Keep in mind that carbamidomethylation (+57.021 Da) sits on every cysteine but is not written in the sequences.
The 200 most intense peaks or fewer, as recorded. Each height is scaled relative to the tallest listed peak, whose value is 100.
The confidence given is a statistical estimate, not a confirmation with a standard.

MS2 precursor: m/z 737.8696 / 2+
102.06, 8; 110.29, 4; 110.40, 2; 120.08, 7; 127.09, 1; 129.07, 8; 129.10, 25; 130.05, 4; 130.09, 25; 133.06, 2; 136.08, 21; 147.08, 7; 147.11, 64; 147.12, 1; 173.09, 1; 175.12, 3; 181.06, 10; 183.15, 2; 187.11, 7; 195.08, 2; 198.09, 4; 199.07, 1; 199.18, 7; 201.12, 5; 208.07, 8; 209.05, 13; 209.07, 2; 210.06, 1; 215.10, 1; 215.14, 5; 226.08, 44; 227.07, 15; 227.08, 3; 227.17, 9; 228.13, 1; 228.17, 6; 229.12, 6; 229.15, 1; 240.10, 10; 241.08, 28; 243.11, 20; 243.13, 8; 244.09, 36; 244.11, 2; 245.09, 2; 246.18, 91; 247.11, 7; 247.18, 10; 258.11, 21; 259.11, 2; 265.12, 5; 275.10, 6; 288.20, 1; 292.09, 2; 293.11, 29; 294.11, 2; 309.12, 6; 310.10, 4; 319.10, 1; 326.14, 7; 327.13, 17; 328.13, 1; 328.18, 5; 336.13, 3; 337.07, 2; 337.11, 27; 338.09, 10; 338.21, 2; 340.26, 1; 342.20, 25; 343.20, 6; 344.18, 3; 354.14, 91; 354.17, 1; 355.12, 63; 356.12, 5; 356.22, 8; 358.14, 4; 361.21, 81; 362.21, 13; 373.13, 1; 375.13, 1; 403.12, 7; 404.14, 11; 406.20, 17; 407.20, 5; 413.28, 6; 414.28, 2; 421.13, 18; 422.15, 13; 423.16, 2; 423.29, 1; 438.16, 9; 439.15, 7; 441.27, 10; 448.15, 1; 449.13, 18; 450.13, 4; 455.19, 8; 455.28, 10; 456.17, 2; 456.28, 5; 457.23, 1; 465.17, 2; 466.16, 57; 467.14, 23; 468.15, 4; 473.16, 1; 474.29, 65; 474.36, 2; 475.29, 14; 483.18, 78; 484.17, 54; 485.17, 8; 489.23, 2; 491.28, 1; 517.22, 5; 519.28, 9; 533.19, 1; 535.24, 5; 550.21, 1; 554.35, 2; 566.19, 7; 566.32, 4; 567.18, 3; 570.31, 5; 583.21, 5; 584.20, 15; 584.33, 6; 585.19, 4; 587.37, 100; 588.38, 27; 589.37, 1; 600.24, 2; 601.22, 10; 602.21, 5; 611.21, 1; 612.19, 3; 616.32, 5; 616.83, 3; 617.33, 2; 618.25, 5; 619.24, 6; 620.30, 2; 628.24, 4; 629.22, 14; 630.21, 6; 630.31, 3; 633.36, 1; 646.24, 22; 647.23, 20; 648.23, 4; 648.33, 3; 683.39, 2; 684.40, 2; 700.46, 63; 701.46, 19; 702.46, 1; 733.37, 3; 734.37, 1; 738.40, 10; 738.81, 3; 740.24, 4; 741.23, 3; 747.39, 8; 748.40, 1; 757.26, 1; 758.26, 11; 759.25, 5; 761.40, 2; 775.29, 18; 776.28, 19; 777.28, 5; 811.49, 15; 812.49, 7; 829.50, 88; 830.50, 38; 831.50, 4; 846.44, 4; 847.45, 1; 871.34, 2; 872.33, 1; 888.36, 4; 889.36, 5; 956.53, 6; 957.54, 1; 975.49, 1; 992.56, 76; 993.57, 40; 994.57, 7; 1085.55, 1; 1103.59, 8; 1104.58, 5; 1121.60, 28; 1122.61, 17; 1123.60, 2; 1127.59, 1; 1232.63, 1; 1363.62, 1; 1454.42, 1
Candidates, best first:
1. [Gln->pyro-Glu]-QNQEYEILLDVK, probability 90%
Modified residues: cyclisation to pyroglutamate on the N-terminus
Error: -7.1 ppm
Bond coverage: 10 of 11
Species: Homo sapiens
Measured neutral mass: 1473.725 Da
Stretches of unproven order: Q1-N2
Peak annotations: imm. E (102.06) | y1-H2O (129.10) | y1-NH3 (130.09) | imm. Y (136.08) | y1 (147.11) | internal-DV-CO (187.11) | a2 (198.09) | internal-IL-CO (199.18) | internal-LD-CO (201.12) | b2-H2O (208.07) | b2-NH3 (209.05) | b2-H2O M+1 (209.07) | b2-NH3 M+1 (210.06) | internal-DV (215.10) | internal-EI-CO (215.14) | b2 (226.08) | b2 M+1 (227.08) | internal-IL (227.17) | y2-H2O (228.17) | internal-LD (229.12) | y2-NH3 (229.15) | internal-QE-H2O (240.10) | internal-NQ (243.11) | internal-EI (243.13) | internal-NQ M+1 (244.11) | y2 (246.18) | y2 M+1 (247.18) | internal-QE (258.11) | internal-QE M+1 (259.11) | internal-EY-CO (265.12) | internal-EY-H2O (275.10) | internal-EY (293.11) | internal-EY M+1 (294.11) | a3 (326.14) | internal-LDV (328.18) | b3-H2O (336.13) | b3-NH3 (337.11) | internal-EIL-H2O (338.21) | internal-ILL (340.26) | internal-LLD (342.20) | y3-H2O (343.20) | y3-NH3 (344.18) | b3 (354.14) | internal-EIL (356.22) | y3 (361.21) | y3 M+1 (362.21) | internal-EYE-H2O (404.14) | internal-YEI (406.20) | internal-YEI M+1 (407.20) | internal-EYE (422.15) | internal-EYE M+1 (423.16) | internal-LLDV (441.27) | internal-ILLD (455.28) | y4-H2O (456.28) | b4-H2O (465.17) | b4-NH3 (466.16) | y4 (474.29) | y4 M+1 (475.29) | b4 (483.18) | internal-YEIL (519.28) | internal-EYEI (535.24) | internal-QEYE (550.21) | y5 (587.37) | y5 M+1 (588.38) | a5 (618.25) | b5-H2O (628.24) | b5-NH3 (629.22) | b5 (646.24) | y6 (700.46) | y6 M+1 (701.46) | y6 M+2 (702.46) | b6-NH3 (758.26) | b6 (775.29) | y7-H2O (811.49) | y7-H2O M+1 (812.49) | y7 (829.50) | y7 M+1 (830.50) | y7 M+2 (831.50) | b7-NH3 (871.34) | y8 (992.56) | y8 M+1 (993.57) | y8 M+2 (994.57) | y9-H2O (1103.59) | y9-NH3 (1104.58) | y9 (1121.60) | y9 M+1 (1122.61) | y10-NH3 (1232.63)

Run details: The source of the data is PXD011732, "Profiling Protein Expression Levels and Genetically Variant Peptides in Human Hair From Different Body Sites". This sample is of Homo sapiens origin. Protein cleavage by trypsin. The measurements used Q Exactive as the mass spectrometer and HCD for fragmentation.